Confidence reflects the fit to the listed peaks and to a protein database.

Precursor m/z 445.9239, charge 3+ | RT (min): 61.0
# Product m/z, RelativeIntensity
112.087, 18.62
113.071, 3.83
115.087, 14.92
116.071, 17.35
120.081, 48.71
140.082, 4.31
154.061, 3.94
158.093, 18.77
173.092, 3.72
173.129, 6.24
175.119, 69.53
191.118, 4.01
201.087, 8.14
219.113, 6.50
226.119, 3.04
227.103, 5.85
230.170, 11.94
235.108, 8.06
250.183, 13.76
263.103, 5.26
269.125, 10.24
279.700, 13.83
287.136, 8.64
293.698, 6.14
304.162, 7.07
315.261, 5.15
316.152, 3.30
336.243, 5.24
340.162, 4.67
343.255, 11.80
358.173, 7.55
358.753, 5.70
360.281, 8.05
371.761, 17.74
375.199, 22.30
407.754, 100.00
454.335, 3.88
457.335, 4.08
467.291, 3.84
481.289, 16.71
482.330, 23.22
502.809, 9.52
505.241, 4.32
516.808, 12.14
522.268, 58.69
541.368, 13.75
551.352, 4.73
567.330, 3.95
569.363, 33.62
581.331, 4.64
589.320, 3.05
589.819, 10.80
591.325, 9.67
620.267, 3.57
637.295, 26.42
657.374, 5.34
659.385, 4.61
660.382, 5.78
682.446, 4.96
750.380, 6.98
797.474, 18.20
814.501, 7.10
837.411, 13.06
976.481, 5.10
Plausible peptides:
1. (+229.16)-LRSLDFAER [99%]
Formula: C56[13C]4H99N16[15N]O17
Backbone bonds with an ion: 8 of 8
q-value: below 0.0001
Source protein: Large ribosomal subunit protein uL2 (RpL8, Q9V3G1)
Location: 29-37
Protein's organism: Drosophila melanogaster
Precursor neutral mass: 1334.750 Da
Residues the ladder does not order: none
Fragment ions: 175.119: y1; 304.162: y2; 375.199: y3; 522.268: y4; 637.295: y5; 750.380: y6; 837.411: y7; 343.255: b1; 250.183: b2++; 293.698: b3++; 814.501: b5; 407.754: b5++; 481.289: b6++; 516.808: b7++; 581.331: b8++; 158.093: y1-NH3; 287.136: y2-NH3; 358.173: y3-NH3; 505.241: y4-NH3; 620.267: y5-NH3; 976.481: y8-NH3; 482.330: b2-NH3; 569.363: b3-NH3; 682.446: b4-NH3; 797.474: b5-NH3; 315.261: a1; 173.092: internal AE-CO; 191.118: internal FA-CO; 201.087: internal AE; 219.113: internal FA; 235.108: internal DF-CO; 263.103: internal DF; 316.152: internal SLD; 112.087: R-NH3 immonium; 120.081: F immonium; 230.170: intact tag

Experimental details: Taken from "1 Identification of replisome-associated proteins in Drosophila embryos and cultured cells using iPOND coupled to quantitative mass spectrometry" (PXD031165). The sample was taken from Drosophila melanogaster. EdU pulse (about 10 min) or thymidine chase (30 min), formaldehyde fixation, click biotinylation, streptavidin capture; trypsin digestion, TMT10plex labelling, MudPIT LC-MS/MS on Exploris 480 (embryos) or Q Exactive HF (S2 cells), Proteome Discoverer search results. Conditions of this sample: extract: iPOND streptavidin pull-down of EdU-labelled nascent chromatin; multiplexed conditions: EdU pulse and thymidine chase replicates. The proteins underwent trypsin digestion. The method of fragmentation was HCD.